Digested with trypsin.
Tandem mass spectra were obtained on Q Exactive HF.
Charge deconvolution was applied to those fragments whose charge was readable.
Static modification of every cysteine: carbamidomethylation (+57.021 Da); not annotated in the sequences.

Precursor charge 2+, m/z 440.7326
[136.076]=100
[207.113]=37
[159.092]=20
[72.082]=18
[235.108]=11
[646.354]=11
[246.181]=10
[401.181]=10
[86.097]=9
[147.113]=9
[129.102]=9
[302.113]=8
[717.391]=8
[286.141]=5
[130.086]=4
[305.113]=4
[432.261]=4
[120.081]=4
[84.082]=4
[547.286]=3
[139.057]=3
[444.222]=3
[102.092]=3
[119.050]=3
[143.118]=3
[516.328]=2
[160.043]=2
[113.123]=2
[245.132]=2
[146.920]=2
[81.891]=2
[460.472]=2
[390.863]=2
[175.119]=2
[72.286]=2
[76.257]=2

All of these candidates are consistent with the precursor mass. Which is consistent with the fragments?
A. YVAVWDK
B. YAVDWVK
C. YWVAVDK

(B)
How many b and y ions does each candidate match? 3 for A, 7 for B and 2 for C.

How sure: 99%
Interpreted peaks: 136.08 is imm Y, 207.11 is a2, 159.09 is imm W, 72.08 is imm V, 235.11 is b2, 646.35 is y5, 246.18 is y2, 401.18 is VDW internal, 147.11 is y1, 129.10 is y1-H2O, 302.11 is DW internal, 717.39 is y6, 286.14 is AVD internal, 130.09 is y1-NH3, 432.26 is y3, 84.08 is imm K-NH3, 547.29 is y4